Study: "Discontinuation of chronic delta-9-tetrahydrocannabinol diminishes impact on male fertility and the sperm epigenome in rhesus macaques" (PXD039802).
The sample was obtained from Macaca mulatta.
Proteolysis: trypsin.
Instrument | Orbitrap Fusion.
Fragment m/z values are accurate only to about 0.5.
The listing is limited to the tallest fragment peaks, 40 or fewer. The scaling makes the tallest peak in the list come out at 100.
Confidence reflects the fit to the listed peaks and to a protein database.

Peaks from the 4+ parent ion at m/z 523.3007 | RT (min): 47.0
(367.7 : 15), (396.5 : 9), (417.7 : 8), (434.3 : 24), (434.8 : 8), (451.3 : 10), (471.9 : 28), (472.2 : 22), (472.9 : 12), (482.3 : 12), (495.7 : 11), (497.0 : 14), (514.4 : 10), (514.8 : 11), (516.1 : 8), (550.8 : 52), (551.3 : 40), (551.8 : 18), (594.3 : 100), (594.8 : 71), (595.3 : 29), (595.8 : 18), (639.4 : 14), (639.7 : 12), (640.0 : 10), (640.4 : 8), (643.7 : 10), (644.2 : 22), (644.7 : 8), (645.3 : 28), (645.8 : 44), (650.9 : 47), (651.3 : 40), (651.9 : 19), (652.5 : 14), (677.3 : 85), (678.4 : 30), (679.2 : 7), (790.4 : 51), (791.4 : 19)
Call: [TMTpro]-EQDLLSHEQK[TMTpro]VR
Assignment confidence: very high
Modified residues: a TMTpro tag on the N-terminus and a TMTpro tag on K10; Molecular formula: C78[13C]14H154N22[15N]4O28; Stretches of unproven order: Q2-D3, H7-R12
Fragment ions: y7^2 (594.3) | b3 (677.3) | y6^2 (550.8) | b4 (790.4) | y8^2 (650.9) | b3 M+1 (678.4) | b1 (434.3) | y9^3 (472.2) | b4 M+1 (791.4) | b6^2 (495.7)